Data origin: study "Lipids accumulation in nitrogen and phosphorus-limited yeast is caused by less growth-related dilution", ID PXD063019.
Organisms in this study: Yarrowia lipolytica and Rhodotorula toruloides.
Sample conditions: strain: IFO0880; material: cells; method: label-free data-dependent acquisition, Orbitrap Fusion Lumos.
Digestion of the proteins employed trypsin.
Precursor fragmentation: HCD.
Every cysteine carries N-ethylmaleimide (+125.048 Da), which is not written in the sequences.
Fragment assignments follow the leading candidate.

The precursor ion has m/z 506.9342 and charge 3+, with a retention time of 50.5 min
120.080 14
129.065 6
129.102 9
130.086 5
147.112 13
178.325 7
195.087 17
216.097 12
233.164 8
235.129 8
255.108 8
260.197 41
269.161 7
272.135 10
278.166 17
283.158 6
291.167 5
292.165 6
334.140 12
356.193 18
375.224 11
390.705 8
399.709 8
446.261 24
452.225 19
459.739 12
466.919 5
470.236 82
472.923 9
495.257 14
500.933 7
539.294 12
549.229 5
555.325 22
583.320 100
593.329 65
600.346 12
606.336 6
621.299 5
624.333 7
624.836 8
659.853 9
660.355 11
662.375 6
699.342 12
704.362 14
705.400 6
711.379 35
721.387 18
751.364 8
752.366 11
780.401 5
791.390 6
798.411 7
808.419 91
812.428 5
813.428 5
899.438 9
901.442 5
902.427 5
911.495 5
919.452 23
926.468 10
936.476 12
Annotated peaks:
147.112  y1 +K
260.197  y2 +L
375.224  y3 +D
446.261  y4 +A
593.329  y5 +F
721.387  y6 +Q
808.419  y7 +S
936.476  y8 +Q
624.333  y11++ +PTI
272.135  b2 +DR
470.236  b4 +PT
583.320  b5 +I
292.165  b5++
711.379  b6 +Q
356.193  b6++
798.411  b7 +S
399.709  b7++
926.468  b8 +Q
129.102  y1-H2O
130.086  y1-NH3
704.362  y6-NH3
791.390  y7-NH3
919.452  y8-NH3
459.739  y8-H2O++
255.108  b2-NH3
452.225  b4-H2O
283.158  b5-H2O++
780.401  b7-H2O
390.705  b7-H2O++
621.299  b11-H2O++
555.325  a5
500.933  prec-H2O+++
216.097  internal QS
334.140  internal FAD
120.080  imm. F
624.836  y11++ iso1
Proposed peptides:
* DRPTIQSQFADLK (99%)
Calculated monoisotopic mass: 1517.7838 Da | Mass error: -2.0 ppm | Cleavages seen: 10 of 12 | Order taken from the database: D1-R2, P3-T4